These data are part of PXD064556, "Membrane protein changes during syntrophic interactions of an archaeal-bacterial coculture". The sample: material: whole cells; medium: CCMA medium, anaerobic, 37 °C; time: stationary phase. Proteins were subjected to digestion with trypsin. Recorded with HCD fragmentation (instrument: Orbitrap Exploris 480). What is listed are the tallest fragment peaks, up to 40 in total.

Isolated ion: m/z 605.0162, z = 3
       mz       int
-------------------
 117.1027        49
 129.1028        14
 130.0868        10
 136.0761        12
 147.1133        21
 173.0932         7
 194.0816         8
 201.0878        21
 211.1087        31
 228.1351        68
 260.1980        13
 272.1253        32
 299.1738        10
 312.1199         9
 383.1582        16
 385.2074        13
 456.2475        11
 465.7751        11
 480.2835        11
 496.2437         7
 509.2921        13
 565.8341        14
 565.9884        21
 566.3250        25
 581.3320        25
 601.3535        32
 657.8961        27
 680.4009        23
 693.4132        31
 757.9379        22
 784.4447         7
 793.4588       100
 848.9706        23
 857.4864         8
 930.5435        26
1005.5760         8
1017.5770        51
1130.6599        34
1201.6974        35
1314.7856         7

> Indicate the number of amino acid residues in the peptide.
Its length is 17 residues.

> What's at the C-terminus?
Lysine, written K.

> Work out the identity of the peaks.
147.1133 y1 +K; 260.1980 y2 +L; 480.2835 y4 +GY; 581.3320 y5 +T; 680.4009 y6 +V; 930.5435 y8 +HL; 465.7751 y8 2+; 1017.5770 y9 +S; 509.2921 y9 2+; 1130.6599 y10 +L; 565.8341 y10 2+; 1201.6974 y11 +A; 601.3535 y11 2+; 1314.7856 y12 +L; 657.8961 y12 2+; 693.4132 y13 2+ +A; 757.9379 y14 2+ +E; 793.4588 y15 2+ +A; 857.4864 y16 2+ +Q; 228.1351 b2 +VQ; 299.1738 b3 +A; 129.1028 y1-H2O; 130.0868 y1-NH3; 784.4447 y15-H2O 2+; 848.9706 y16-NH3 2+; 211.1087 b2-NH3; 173.0932 internal AE-CO; 201.0878 internal AE; 272.1253 internal AEA; 385.2074 internal AEAL; 136.0761 Imm-Y

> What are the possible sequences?
VQAEALALSHLVTGYLK (0.99)

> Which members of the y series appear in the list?
y1, y2, y4, y5, y6, y8, y9, y10, y11, y12, y13, y14, y15 and y16.

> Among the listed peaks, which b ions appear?
b2 and b3.